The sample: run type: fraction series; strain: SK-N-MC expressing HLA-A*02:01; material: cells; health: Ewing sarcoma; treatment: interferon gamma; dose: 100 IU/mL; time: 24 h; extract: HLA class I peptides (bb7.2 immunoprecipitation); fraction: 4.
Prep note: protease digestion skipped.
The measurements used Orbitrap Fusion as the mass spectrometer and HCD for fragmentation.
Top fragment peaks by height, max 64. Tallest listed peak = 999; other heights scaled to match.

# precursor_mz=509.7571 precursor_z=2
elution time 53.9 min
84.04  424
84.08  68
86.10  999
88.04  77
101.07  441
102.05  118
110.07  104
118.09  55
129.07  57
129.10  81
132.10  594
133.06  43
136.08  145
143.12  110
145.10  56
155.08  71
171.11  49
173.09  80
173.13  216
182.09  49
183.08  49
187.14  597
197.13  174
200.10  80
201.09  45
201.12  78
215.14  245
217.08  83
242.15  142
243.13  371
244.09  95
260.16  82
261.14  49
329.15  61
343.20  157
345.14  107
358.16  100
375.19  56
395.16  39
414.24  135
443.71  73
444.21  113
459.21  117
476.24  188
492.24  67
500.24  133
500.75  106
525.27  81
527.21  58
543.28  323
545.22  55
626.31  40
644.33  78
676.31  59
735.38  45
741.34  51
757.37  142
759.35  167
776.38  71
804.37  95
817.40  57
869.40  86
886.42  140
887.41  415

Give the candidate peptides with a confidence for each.
TLQAETDQL (99%)

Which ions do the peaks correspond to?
{"imm E-H2O": 84.04, "imm L/I": 86.10, "imm D": 88.04, "imm Q": 101.07, "imm E": 102.05, "y1": 132.10, "internal AE-CO": 173.09, "internal AE-H2O": 183.08, "a2": 187.14, "b2-H2O": 197.13, "internal QA": 200.10, "internal AE": 201.09, "b2": 215.14, "internal TD": 217.08, "y2-H2O": 242.15, "y2-NH3": 243.13, "internal DQ": 244.09, "y2": 260.16, "internal QAE": 329.15, "b3": 343.20, "internal TDQ": 345.14, "y3-NH3": 358.16, "y3": 375.19, "b4": 414.24, "y4-NH3": 459.21, "y4": 476.24, "p-H2O++": 500.75, "b5-H2O": 525.27, "b5": 543.28, "b6-H2O": 626.31, "b6": 644.33, "y6": 676.31, "b7-H2O": 741.34, "b7": 759.35, "y7": 804.37, "b8-H2O": 869.40, "b8": 887.41}